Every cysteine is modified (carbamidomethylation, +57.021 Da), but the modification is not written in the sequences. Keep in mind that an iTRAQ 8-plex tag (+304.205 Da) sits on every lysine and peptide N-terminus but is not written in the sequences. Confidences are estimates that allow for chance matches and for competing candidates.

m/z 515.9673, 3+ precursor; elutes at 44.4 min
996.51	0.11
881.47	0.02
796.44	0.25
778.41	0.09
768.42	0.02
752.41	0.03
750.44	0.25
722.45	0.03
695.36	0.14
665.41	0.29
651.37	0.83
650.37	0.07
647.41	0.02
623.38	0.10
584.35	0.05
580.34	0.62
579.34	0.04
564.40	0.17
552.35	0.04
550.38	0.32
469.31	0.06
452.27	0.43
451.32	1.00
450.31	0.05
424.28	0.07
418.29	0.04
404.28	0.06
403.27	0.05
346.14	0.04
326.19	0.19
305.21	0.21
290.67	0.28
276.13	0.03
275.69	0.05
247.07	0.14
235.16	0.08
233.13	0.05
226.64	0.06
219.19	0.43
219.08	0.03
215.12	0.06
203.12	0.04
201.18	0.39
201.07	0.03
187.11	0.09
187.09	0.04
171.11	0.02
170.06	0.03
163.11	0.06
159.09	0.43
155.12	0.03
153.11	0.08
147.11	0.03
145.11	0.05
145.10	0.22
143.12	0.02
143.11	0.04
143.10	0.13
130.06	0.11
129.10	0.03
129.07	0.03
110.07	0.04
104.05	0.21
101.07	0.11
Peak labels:
ion	m/z
y1	451.32
y2	550.38
y2²⁺	275.69
y3	665.41
y4	796.44
b2	580.34
b3	651.37
b4	750.44
b6	996.51
a1	424.28
a2	552.35
a3	623.38
a4	722.45
int AV-CO	143.12
int AV	171.11
int MD-CO	219.08
int MD	247.07
int VMD	346.14
Q immonium	101.07
M immonium	104.05
tag ion	305.21
Possible sequences:
1) FQAVMDVK (99%)
PTMs: only the fixed ones; Elemental formula: C56[13C]14H116N16[15N]2O18S; Precursor mass error: -2.9 ppm; Explained intensity: 52%; Bonds covered: 6 of 7; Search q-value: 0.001; Neutral mass: 1544.880 Da

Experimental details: The origin of the sample is Penaeus vannamei. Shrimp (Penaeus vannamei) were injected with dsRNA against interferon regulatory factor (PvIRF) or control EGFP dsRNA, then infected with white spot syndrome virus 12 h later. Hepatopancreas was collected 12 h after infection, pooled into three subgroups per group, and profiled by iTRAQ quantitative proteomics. The sample: material: hepatopancreas; treatment: white spot syndrome virus infection; time: 12 h post infection. Peptides were produced with trypsin as the protease. Instrument | Q Exactive HF.